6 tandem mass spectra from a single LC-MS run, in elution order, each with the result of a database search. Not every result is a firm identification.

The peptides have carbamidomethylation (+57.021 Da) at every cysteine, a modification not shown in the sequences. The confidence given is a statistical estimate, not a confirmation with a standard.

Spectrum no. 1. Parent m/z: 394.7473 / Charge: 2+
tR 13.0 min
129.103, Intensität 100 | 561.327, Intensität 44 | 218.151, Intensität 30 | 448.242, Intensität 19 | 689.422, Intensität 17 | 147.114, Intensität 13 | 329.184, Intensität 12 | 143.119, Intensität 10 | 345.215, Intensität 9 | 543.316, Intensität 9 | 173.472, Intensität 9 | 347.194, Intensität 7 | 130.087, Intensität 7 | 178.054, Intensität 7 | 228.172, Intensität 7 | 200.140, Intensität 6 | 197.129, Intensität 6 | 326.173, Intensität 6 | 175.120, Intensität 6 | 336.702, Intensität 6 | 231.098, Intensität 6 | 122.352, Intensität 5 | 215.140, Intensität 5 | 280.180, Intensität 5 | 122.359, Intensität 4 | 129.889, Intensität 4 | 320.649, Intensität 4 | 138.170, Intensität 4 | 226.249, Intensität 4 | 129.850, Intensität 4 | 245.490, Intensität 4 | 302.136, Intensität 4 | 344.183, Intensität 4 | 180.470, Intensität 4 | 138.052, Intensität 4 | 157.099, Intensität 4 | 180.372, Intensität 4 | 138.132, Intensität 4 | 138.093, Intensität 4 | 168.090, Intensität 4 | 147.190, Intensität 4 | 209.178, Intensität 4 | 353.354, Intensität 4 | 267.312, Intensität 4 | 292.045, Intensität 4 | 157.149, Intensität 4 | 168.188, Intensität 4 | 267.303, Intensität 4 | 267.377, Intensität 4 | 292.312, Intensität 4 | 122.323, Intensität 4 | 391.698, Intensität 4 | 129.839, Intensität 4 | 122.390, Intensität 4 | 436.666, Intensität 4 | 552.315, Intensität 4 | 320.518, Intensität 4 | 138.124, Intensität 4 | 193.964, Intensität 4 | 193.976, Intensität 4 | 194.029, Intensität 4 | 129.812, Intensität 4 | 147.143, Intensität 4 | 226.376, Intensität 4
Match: VKLTEAK (prob. 0.98)
Calculated mass: 787.4804 Da
Precursor error: -0.4 ppm
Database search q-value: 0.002
Fragment annotation:
147.114 → y1
218.151 → y2
347.194 → y3
448.242 → y4
561.327 → y5
689.422 → y6
345.215 → y6++
228.172 → b2
129.103 → y1-H2O
130.087 → y1-NH3
200.140 → y2-H2O
329.184 → y3-H2O
543.316 → y5-H2O
336.702 → y6-NH3++
302.136 → int TEA
326.173 → int LTE-H2O
344.183 → int LTE

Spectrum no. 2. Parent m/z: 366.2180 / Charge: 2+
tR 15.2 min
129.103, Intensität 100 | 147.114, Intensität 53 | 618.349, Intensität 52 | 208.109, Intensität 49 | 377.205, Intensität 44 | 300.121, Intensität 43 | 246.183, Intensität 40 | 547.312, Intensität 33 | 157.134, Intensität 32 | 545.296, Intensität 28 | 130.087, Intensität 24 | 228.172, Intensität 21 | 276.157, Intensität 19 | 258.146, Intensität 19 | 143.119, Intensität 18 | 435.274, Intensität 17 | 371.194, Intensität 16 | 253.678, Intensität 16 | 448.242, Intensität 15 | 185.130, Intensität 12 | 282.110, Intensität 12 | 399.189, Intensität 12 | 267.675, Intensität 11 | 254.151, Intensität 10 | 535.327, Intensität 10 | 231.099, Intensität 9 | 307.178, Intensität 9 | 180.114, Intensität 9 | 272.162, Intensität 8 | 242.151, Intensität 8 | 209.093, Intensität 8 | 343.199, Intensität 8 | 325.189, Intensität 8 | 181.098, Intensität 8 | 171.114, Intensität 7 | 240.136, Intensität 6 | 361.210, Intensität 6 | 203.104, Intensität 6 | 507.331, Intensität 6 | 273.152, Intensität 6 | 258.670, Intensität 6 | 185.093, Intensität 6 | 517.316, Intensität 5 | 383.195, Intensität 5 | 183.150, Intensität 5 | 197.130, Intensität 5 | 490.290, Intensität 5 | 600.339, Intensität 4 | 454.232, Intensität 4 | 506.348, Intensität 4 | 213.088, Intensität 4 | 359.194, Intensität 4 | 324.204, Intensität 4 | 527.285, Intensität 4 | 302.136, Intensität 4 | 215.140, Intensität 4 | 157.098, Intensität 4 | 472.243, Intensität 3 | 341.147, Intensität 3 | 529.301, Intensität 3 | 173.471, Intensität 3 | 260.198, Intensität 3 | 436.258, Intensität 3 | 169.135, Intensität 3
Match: IAGITEK (prob. 0.95)
Calculated mass: 730.4225 Da
Precursor error: -1.4 ppm
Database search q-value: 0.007
Fragment annotation:
147.114 → y1
276.157 → y2
377.205 → y3
490.290 → y4
547.312 → y5
618.349 → y6
185.130 → b2
242.151 → b3
129.103 → y1-H2O
130.087 → y1-NH3
258.146 → y2-H2O
359.194 → y3-H2O
529.301 → y5-H2O
600.339 → y6-H2O
157.134 → a2
254.151 → int GIT-H2O
272.162 → int GIT
343.199 → int AGIT

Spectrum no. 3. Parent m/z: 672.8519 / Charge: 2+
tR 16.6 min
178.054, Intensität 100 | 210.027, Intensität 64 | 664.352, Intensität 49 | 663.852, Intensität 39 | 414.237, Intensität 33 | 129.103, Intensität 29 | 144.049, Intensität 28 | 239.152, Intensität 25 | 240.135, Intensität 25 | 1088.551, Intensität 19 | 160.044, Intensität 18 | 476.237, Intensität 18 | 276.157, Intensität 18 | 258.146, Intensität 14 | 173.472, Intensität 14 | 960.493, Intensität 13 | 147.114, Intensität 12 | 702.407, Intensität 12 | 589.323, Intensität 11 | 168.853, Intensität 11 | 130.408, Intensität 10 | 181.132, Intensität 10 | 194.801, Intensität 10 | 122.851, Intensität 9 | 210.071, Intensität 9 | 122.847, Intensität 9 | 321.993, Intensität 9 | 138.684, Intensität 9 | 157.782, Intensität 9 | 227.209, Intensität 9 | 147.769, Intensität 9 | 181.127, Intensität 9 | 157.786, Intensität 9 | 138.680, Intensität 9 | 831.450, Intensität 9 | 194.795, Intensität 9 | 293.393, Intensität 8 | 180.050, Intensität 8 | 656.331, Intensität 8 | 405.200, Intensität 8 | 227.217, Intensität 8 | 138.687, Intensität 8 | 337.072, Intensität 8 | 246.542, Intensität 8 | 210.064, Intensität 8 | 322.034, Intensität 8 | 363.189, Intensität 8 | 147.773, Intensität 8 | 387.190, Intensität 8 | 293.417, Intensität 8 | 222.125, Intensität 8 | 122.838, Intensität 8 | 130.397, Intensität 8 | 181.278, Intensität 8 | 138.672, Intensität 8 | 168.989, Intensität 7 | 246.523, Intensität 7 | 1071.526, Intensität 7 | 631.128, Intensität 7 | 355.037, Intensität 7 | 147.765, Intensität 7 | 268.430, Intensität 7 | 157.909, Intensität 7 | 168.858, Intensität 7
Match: QKQEELLAEEK (prob. 0.99)
Calculated mass: 1343.6933 Da
Precursor error: -3.0 ppm
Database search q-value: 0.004
Fragment annotation:
147.114 → y1
276.157 → y2
405.200 → y3
476.237 → y4
589.323 → y5
702.407 → y6
831.450 → y7
960.493 → y8
1088.551 → y9
129.103 → y1-H2O
258.146 → y2-H2O
387.190 → y3-H2O
1071.526 → y9-NH3
239.152 → b2-H2O
240.135 → b2-NH3
663.852 → p-H2O++
664.352 → p-H2O++ M+1

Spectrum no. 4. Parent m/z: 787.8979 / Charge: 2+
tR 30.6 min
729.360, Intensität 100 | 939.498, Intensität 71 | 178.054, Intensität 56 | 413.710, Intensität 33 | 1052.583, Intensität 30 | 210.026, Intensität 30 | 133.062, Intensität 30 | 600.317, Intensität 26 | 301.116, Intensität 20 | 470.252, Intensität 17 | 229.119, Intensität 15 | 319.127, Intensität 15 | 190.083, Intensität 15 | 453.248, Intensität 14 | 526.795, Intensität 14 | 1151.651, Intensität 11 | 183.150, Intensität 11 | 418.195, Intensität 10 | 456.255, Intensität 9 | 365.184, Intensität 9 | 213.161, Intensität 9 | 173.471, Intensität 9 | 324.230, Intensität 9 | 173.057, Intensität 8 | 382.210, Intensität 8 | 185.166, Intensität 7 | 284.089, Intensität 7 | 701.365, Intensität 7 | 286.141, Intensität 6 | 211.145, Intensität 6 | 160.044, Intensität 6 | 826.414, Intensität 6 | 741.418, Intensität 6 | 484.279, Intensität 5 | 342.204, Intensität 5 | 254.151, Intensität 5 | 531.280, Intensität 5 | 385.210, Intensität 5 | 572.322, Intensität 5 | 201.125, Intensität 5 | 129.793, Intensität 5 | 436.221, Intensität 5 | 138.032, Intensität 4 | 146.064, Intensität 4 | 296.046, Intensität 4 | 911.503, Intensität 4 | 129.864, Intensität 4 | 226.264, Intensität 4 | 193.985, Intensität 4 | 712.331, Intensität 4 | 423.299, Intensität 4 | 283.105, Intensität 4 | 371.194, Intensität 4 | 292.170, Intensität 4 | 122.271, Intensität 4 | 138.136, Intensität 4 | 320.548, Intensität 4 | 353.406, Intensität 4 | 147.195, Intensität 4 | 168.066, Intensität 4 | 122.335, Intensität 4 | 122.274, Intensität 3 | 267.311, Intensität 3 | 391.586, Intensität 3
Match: no reliable match

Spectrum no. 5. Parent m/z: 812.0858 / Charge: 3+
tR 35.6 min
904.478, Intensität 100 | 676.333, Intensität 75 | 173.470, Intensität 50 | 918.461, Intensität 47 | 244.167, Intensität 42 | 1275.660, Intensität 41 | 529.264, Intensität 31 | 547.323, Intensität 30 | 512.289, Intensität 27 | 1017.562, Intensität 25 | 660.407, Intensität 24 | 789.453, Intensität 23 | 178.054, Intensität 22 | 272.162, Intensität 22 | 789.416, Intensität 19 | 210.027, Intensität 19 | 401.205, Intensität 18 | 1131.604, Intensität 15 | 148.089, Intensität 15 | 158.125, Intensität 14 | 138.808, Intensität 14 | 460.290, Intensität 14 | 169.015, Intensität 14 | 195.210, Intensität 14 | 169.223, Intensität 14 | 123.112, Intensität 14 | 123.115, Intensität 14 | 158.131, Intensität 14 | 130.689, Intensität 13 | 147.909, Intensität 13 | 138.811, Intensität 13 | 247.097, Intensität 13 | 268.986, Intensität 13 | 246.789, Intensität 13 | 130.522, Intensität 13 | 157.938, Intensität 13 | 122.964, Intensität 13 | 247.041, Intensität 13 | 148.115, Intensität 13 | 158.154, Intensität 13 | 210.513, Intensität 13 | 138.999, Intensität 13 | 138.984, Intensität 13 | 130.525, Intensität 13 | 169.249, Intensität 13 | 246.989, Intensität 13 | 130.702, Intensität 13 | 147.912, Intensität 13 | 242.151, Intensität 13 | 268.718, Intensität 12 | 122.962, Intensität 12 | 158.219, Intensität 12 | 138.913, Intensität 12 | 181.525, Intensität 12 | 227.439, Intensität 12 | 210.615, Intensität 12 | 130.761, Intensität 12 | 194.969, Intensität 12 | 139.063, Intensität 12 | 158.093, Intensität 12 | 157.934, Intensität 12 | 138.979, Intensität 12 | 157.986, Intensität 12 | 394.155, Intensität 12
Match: no confident match

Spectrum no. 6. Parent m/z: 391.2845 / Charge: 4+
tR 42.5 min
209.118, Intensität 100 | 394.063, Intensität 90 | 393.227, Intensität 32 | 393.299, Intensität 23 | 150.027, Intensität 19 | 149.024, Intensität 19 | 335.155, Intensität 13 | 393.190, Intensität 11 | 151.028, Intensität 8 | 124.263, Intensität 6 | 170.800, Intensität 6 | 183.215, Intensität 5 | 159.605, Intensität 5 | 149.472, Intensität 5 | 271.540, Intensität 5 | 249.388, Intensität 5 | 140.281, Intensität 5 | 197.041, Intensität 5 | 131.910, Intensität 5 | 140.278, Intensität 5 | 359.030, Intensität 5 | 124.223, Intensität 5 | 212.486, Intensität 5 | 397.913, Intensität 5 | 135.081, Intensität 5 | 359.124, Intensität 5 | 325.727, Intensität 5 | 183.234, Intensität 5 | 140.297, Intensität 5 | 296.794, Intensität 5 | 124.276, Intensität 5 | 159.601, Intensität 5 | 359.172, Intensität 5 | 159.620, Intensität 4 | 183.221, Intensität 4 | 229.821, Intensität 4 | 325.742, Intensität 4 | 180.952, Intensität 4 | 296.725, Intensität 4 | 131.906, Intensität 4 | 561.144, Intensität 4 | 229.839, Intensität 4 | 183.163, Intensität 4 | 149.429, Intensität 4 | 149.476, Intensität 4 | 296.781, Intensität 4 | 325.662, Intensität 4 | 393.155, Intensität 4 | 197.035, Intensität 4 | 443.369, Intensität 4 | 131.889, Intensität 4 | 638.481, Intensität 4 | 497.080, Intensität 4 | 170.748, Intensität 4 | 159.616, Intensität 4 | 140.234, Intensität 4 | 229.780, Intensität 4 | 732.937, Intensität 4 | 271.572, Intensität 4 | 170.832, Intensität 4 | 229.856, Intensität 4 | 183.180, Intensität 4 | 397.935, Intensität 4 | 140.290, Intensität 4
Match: unassigned

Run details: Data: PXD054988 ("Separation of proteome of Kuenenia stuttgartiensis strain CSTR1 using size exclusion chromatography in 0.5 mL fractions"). The material is from Candidatus Kuenenia stuttgartensis. The digest was prepared with trypsin. Spectra were recorded on Orbitrap Fusion using HCD fragmentation.